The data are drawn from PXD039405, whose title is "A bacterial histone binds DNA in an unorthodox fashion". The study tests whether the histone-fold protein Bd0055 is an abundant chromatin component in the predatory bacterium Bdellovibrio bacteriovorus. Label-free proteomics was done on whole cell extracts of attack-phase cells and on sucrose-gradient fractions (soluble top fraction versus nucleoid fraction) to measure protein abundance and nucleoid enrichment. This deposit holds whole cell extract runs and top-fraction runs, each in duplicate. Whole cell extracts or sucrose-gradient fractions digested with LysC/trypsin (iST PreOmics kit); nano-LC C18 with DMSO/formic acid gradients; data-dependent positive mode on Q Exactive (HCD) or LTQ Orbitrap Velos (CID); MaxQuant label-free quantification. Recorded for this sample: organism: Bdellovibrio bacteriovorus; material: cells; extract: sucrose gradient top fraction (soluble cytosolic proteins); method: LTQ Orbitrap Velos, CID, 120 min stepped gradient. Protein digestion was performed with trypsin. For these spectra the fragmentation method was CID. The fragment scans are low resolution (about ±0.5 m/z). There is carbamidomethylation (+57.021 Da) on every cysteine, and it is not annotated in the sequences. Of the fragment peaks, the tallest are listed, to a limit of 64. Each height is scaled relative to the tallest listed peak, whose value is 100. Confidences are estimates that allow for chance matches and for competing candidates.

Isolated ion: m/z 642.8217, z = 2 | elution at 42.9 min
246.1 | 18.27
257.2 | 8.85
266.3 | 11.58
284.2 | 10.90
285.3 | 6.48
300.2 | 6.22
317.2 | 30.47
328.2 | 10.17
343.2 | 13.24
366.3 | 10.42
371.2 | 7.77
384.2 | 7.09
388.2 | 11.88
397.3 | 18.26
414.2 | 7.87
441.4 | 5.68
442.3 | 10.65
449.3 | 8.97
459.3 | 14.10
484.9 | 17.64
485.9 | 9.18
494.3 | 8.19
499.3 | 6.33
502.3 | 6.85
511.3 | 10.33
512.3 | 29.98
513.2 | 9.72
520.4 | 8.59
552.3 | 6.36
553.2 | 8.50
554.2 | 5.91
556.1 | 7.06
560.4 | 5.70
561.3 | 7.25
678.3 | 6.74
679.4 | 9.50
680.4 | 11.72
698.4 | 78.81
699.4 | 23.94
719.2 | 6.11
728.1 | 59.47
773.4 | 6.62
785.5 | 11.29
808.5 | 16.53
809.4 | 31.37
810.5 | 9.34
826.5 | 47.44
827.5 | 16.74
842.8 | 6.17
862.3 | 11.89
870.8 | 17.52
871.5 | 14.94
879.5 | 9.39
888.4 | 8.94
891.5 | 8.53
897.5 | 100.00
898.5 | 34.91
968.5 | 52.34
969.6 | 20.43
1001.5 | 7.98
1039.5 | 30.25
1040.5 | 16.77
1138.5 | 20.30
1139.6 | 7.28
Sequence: MNAAAQSVDIHK
Probability correct: 0.99
Modified residues: none
Theoretical neutral mass: 1283.6292 Da
Mass error: -0.3 ppm
Explained intensity: 73%
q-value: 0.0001
Source protein: Signal transduction protein (B9G79_09230, A0A1Z3N8D7)
Organism: Bdellovibrio bacteriovorus
Measured neutral mass: 1283.629 Da
Stretches of unproven order: M1-N2, S7-V8
Ion assignments: 246.1 (b2) | 266.3 (y2-H2O) | 284.2 (y2) | 300.2 (b3-NH3) | 317.2 (b3) | 371.2 (b4-NH3) | 388.2 (b4) | 397.3 (y3) | 414.2 (y7(2+)) | 442.3 (b5-NH3) | 449.3 (y8(2+)) | 459.3 (b5) | 484.9 (y9(2+)) | 494.3 (y4-H2O) | 512.3 (y4) | 513.2 (y4 M+1) | 520.4 (y10(2+)) | 680.4 (y6-H2O) | 698.4 (y6) | 699.4 (y6 M+1) | 773.4 (b8) | 808.5 (y7-H2O) | 809.4 (y7-NH3) | 810.5 (y7-NH3 M+1) | 826.5 (y7) | 827.5 (y7 M+1) | 879.5 (y8-H2O) | 888.4 (b9) | 897.5 (y8) | 898.5 (y8 M+1) | 968.5 (y9) | 969.6 (y9 M+1) | 1001.5 (b10) | 1039.5 (y10) | 1040.5 (y10 M+1) | 1138.5 (b11) | 1139.6 (b11 M+1)